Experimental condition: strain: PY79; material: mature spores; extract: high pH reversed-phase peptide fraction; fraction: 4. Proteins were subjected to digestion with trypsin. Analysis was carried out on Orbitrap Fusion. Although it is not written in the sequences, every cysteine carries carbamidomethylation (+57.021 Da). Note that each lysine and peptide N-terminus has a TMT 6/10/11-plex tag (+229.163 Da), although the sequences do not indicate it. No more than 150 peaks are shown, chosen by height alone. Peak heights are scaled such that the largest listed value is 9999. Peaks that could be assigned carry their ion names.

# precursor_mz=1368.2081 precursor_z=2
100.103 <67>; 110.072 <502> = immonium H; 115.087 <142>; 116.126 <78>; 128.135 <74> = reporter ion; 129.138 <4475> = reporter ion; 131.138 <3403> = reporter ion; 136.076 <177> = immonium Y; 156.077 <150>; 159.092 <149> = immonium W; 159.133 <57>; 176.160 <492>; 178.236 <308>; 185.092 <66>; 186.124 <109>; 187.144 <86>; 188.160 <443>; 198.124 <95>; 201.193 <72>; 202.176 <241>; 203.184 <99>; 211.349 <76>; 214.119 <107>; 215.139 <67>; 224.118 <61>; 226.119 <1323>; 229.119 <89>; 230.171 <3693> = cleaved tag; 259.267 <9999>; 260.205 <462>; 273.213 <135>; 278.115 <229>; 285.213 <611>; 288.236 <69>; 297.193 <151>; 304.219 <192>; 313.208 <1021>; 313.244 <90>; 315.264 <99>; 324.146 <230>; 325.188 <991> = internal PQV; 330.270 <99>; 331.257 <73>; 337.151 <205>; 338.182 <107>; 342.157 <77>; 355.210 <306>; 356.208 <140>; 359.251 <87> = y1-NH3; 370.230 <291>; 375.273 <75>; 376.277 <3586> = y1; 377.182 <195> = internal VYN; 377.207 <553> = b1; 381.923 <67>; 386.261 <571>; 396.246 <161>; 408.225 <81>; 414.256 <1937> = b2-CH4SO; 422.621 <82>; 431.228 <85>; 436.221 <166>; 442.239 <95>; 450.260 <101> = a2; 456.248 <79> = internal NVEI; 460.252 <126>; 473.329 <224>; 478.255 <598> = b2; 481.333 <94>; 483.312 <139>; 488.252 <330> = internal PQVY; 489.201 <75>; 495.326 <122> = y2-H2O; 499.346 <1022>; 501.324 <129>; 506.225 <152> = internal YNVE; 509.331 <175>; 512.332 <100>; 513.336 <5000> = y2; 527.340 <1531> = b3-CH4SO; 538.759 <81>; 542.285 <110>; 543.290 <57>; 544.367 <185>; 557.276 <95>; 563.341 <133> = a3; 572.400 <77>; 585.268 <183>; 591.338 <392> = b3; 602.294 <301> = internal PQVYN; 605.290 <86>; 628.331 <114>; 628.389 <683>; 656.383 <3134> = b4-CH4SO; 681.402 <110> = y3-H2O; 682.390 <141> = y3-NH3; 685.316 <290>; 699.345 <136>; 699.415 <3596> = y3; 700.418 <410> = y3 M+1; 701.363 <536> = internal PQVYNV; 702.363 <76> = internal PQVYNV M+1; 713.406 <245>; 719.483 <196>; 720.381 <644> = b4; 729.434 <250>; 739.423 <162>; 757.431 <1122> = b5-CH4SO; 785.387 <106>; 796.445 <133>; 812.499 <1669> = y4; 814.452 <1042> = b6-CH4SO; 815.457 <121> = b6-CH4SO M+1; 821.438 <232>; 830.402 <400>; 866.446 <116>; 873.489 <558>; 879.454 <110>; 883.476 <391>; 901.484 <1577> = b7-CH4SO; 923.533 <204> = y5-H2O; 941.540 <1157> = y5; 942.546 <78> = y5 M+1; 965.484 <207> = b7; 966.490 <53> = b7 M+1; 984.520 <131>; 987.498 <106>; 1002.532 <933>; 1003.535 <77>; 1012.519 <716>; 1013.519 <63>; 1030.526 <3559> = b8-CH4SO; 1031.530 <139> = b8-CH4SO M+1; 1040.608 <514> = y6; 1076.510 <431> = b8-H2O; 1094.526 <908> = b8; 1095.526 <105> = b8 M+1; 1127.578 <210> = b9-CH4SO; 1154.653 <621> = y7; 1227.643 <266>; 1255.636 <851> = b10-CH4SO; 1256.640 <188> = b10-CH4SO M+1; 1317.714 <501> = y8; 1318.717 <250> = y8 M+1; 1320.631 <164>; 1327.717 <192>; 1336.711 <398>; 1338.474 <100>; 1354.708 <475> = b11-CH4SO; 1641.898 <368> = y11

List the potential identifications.
M[Oxidation]TIETGSEPQVYNVEIWHK (high)

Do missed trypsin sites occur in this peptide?
Zero missed sites.

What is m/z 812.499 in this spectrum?
It is y4 at m/z 812.499: the last 4 residues (IWHK), charge 1+.

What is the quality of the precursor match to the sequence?
Theoretical m/z 1368.2094; mass error -0.9 ppm.